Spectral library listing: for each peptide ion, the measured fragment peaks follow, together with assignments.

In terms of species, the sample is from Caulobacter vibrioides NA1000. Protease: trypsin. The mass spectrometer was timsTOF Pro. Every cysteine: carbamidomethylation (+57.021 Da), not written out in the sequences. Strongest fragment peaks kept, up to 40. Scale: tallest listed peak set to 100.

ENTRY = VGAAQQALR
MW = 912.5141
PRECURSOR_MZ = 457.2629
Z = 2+
228.129 5
251.098 2
271.174 2 [y(2)-NH3]
281.160 3 [b(4)-H2O]
288.198 5 [y(2)]
289.206 2
290.657 3
309.248 3
311.121 3
328.164 4
359.238 10 [y(3)]
370.707 3 [y(7)-NH3 2+]
370.719 3
371.080 5
399.198 2 [int(AAQQ)]
407.128 2
422.703 3
446.261 3
469.278 3
470.270 11 [y(4)-NH3]
470.289 5
487.296 50 [y(4)]
502.211 2
512.177 4
597.334 14
598.330 9 [y(5)-NH3]
615.349 19
615.356 31 [y(5)]
615.384 4
616.399 4
668.368 9
686.390 52 [y(6)]
687.413 16
741.415 3
757.431 51 [y(7)]
795.841 3
797.427 8 [y(8)-NH3]
799.434 3
814.409 4
814.454 100 [y(8)]
Certainty: 0.99

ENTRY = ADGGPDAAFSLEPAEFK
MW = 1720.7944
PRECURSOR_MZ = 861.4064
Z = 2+
453.250 7
458.181 5
477.242 6 [y(4)-NH3]
494.251 9 [y(4)]
499.280 5
513.186 8 [b(6)]
523.181 7
543.233 9
548.271 7
566.227 29 [b(7)-H2O]
584.237 6 [b(7)]
585.213 7
591.307 24 [y(5)]
597.354 7
598.298 6
601.385 7
618.203 7
619.310 6
643.312 6
643.369 6
648.593 5
655.270 13 [b(8)]
656.264 12
667.779 6
669.901 9
682.368 8
693.428 5
702.342 7 [y(6)-H2O]
720.352 27 [y(6)]
794.461 6
834.443 12
863.440 25
920.469 14 [y(8)]
932.424 7
990.439 5
1067.537 18 [y(9)]
1078.711 8
1140.573 8
1421.696 45 [y(13)]
1721.792 100 [parent]
Certainty: 0.99

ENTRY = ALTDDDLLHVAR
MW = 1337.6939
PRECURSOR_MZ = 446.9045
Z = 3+
217.088 8
231.057 19
241.651 7
298.185 8 [y(5) 2+]
299.108 8
316.097 8
341.676 11
345.221 13 [y(3)]
346.086 24 [int(DDD)]
355.226 11
355.234 7
374.687 7
391.198 10
393.098 12
429.121 10
430.234 7
459.167 14
466.257 7
469.761 6 [y(8) 2+]
470.259 10
475.251 6
482.283 100 [y(4)]
515.203 17
527.269 10 [y(9) 2+]
560.225 13
568.784 13 [y(10)-H2O 2+]
573.361 6
578.296 11
594.304 10
595.297 14
595.366 67 [y(5)]
598.411 7
656.294 7
708.440 12 [y(6)]
708.476 13
709.457 19
823.476 12 [y(7)]
938.503 18 [y(8)]
940.510 7
1053.539 10 [y(9)]
Certainty: 0.99

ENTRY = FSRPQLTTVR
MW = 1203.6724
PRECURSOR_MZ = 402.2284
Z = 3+
244.171 7
257.157 13 [y(2)-NH3]
299.203 8
303.172 8
320.841 12
331.212 7
343.224 6
350.712 12
358.213 11 [y(3)-NH3]
360.880 7
362.799 11
375.230 7 [y(3)]
399.220 9 [y(7)-NH3 2+]
441.254 35
463.778 7
476.278 56 [y(4)]
488.250 9 [b(4)]
505.280 11
514.302 9
520.803 12 [y(9)-NH3 2+]
524.283 7
526.301 10
529.311 100 [y(9) 2+]
545.331 6
555.342 7
583.296 7
588.323 20 [a(5)]
589.354 8 [y(5)]
616.315 28 [b(5)]
641.362 7
701.388 17
717.413 10 [y(6)]
729.405 17 [b(6)]
743.496 7
784.513 7
785.425 16
814.438 7
814.478 44 [y(7)]
839.478 8
970.567 26 [y(8)]
Certainty: 0.99